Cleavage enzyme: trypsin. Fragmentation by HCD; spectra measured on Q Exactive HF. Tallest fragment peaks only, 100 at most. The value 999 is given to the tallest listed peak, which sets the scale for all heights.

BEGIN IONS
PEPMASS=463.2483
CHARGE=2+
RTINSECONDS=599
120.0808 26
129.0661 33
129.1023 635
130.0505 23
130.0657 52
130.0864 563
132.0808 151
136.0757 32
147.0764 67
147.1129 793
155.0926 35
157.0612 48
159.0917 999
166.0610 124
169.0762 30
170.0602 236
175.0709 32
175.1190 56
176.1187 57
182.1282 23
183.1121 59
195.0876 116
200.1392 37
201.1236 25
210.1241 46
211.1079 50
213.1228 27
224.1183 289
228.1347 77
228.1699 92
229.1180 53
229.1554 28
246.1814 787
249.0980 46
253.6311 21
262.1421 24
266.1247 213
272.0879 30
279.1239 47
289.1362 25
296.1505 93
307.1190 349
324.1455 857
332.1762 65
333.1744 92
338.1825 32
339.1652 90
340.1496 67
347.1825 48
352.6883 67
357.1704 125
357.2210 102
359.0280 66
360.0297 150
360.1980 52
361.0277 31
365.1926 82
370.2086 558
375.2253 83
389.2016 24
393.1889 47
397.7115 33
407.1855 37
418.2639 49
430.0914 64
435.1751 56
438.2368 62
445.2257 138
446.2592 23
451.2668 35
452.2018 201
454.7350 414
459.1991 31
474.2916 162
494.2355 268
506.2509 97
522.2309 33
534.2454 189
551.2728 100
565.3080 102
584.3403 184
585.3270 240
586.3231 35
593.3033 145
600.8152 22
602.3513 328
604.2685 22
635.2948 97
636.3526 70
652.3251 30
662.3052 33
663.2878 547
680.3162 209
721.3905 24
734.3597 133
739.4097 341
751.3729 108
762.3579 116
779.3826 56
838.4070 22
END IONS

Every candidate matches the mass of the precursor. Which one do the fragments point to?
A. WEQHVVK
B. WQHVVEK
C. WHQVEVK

C - WHQVEVK. How many b and y ions does each candidate match? 6 for A, 8 for B and 12 for C.

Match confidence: 99%
Peak identities: immonium W (159.09), b2 (324.15), y1 (147.11), y2 (246.18), y1-H2O (129.10), y1-NH3 (130.09), y6++ (370.21), b5-NH3 (663.29), parent-NH3++ (454.74), y6 (739.41), y5 (602.35), internal HQVE (494.24), y5-NH3 (585.33), internal HQ (266.12), b5 (680.32), b3 (452.20), b4-NH3 (534.25), y5-H2O (584.34), y4 (474.29), b6-NH3 (762.36), b4 (551.27), a2 (296.15), y2-H2O (228.17), y3 (375.23), internal HQV (365.19), internal QV (228.13), b3-NH3 (435.18), b6 (779.38), internal VE (229.12), internal VE-H2O (211.11), internal QV-CO (200.14), b5-H2O (662.31), a5 (652.33), y2-NH3 (229.16), internal VE-CO (201.12)
Likely also present: SSDANLYR [z=2] - b2 (175.07), y1 (175.12), y2 (338.18), y3 (451.27), y4 (565.31), y6 (751.37), y7 (838.41)